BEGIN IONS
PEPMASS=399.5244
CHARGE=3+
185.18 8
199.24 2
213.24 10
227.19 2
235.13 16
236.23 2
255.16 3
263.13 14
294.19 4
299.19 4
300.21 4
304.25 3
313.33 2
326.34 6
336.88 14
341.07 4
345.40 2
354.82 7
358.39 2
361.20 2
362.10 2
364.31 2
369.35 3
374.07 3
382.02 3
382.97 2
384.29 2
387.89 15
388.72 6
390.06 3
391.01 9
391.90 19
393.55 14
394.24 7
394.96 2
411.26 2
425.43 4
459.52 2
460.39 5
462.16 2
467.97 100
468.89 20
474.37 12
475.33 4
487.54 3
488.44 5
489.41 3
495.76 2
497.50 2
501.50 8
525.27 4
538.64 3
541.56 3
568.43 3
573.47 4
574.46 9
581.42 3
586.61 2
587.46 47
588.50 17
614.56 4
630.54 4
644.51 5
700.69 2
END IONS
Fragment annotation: y6++ at 336.88, y8++ +FD at 467.97, b2+ +DF at 263.13, b4+ +FD at 525.27, a2+ at 235.13, parent-H2O+++ at 393.55
Best hit: DFFDGKEPNK
ID confidence: secure
PTMs: none
Chemical formula: C54H77N13O18
Precursor error: +0.3 ppm
Matched intensity: 33%
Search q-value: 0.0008
Stretches of unproven order: D1-F2, F3-D4, G5-K10

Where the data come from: The sample was obtained from Selaginella moellendorffii. Sample conditions: run type: fraction series; material: green tissue; extract: native protein extract, size exclusion chromatography; fraction: SEC fraction 04. Peptides were produced with trypsin as the protease. Instrument used: Orbitrap Fusion Lumos. Fragment m/z values are accurate only to about 0.5.